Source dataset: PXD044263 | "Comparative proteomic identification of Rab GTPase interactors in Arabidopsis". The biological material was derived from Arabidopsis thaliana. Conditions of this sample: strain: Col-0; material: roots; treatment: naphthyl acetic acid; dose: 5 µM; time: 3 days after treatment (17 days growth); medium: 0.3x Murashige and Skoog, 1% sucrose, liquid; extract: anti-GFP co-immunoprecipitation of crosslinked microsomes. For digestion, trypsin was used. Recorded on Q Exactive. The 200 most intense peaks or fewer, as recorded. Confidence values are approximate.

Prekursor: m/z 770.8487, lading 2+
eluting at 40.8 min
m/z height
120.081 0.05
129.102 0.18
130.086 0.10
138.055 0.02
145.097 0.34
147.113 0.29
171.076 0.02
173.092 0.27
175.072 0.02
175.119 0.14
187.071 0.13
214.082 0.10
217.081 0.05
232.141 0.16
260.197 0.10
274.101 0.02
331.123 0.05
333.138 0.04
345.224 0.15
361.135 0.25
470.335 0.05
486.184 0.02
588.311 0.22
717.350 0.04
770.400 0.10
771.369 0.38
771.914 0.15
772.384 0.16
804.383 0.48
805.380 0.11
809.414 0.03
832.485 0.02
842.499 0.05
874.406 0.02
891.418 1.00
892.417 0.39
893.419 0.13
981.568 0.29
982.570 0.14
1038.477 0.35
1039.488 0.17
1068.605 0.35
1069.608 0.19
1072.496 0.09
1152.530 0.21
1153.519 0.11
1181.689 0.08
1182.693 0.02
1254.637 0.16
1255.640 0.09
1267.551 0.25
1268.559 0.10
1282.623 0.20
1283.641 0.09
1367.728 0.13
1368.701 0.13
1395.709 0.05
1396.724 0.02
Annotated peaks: y1 at 175.119; y2 at 232.141; y3 at 345.224; y5 at 588.311; y6 at 717.350; y7 at 804.383; y8 at 891.418; y9 at 1038.477; y10 at 1152.530; y11 at 1267.551; b2 at 173.092; b5-17 at 486.184; a2 at 145.097; internal-TD at 217.081; internal-TDN at 331.123; immonium F at 120.081; y7+i at 805.380; y8+i at 892.417; y8+2i at 893.419; y9+i at 1039.488; y11+i at 1268.559
Call: TATDNFSSENELGR
Conf.: 0.99
Competing matches: none
Molecular formula: C62H97N19O27 | Mass error: +1.8 ppm | Matched intensity: 52% | Cleavages seen: 11 of 13 | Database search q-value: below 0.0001 | Residues whose order the peaks leave open: T1-A2, N10-E11
Apparently also in the isolation window: SSGEISPEREPLIK [z=2] - y1 at 147.113; b2 at 175.072; y2 at 260.197; b4 at 361.135; y4 at 470.335; y8 at 981.568; y9 at 1068.605; y10 at 1181.689; b12 at 1282.623; b13 at 1395.709